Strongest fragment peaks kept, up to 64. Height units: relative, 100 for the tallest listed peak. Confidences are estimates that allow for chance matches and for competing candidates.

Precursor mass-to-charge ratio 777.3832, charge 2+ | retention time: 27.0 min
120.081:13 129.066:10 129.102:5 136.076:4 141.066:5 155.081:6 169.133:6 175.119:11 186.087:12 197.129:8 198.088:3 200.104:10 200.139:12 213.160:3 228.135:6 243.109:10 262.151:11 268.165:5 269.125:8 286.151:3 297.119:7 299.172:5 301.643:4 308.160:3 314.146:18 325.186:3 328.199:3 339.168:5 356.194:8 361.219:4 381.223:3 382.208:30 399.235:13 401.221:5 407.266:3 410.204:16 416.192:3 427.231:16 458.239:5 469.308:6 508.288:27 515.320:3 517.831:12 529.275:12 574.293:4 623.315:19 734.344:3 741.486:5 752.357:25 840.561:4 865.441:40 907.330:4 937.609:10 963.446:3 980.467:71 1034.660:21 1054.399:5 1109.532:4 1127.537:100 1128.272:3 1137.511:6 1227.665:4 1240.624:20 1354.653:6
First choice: AGANLFDLEDFVSR
Conf.: 0.99
Not ruled out: none
Molecular formula: C69H104N18O23 | Calculated mass: 1552.7522 Da | Share of listed intensity explained: 70% | Cleavages seen: 12 of 13
Fragment matches:
- 120.081: imm F
- 129.066: b2
- 175.119: y1
- 186.087: int AN
- 200.104: b3
- 200.139: int NL-CO
- 228.135: int NL
- 243.109: int GAN
- 262.151: y2
- 286.151: a4
- 297.119: b4-NH3
- 299.172: int ANL
- 314.146: b4
- 356.194: int GANL
- 361.219: y3
- 399.235: a5
- 410.204: b5-NH3
- 427.231: b5
- 508.288: y4
- 574.293: b6
- 623.315: y5
- 734.344: y6-H2O
- 752.357: y6
- 865.441: y7
- 963.446: y8-NH3
- 980.467: y8
- 1109.532: y9-H2O
- 1127.537: y9
- 1240.624: y10
- 1354.653: y11

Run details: enzyme=trypsin. Recorded with HCD fragmentation (instrument: Q Exactive HF).